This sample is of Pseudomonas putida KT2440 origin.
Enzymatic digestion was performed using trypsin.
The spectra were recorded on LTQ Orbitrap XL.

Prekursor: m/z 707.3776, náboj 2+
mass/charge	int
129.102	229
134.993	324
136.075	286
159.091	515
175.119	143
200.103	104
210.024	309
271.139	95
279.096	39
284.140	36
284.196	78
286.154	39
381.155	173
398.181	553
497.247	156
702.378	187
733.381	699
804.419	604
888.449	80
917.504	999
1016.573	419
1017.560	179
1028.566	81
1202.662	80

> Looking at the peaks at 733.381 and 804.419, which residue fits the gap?
Observed 71.038, residue mass 71.037, matched to alanine (A).

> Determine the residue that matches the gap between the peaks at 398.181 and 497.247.
Spacing 99.066 -> valine (V), residue mass 99.068.

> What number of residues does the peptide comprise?
It contains 13 residues.

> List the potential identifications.
NPWVIAPSTTTAR
Conf.: 99%

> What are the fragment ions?
159.091: immonium W
175.119: y1
284.140: internal PW
284.196: internal VIA
286.154: internal WV
381.155: b3-NH3
398.181: b3
497.247: b4
733.381: y7
804.419: y8
917.504: y9
1016.573: y10
1202.662: y11